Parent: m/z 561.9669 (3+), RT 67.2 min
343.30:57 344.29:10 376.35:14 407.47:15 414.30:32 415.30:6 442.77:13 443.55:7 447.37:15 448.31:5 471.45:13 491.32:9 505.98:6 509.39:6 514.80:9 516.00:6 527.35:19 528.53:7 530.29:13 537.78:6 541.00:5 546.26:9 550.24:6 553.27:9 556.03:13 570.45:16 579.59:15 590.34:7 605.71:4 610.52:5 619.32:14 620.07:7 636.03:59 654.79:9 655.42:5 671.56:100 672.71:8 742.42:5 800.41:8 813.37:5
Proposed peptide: [TMT6plex]-PTGAEGAAGSELAPAR
Probability: 0.90
Lower-ranked matches: none found
Chemical formula: C68[13C]4H119N20[15N]O25 | Monoisotopic mass: 1682.8791 Da | Mass error: -0.1 ppm | Share of listed intensity explained: 66% | Protein's organism: Paratrimastix pyriformis | Neutral mass: 1682.879 Da
Peak assignments:
343.30 → y3
414.30 → y4
415.30 → y4 isotope
442.77 → b8²⁺
471.45 → b9²⁺
491.32 → y11-H2O²⁺
509.39 → y5-H2O
514.80 → b10²⁺
527.35 → y5
528.53 → y5 isotope
570.45 → b11-H2O²⁺
579.59 → b11²⁺
636.03 → b12²⁺
671.56 → b13²⁺
742.42 → b6
800.41 → y8
813.37 → b7

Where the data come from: Sample organism: Paratrimastix pyriformis. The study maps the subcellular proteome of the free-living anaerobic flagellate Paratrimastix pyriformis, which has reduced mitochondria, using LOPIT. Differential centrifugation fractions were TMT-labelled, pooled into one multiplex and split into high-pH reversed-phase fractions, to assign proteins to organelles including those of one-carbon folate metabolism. Conditions of this sample: material: cells; tmt channels: differential centrifugation subcellular fractions (LOPIT). The proteins underwent trypsin digestion. Recorded with CID fragmentation (instrument: Orbitrap Fusion). Expect fragment mass errors of up to 0.5 m/z.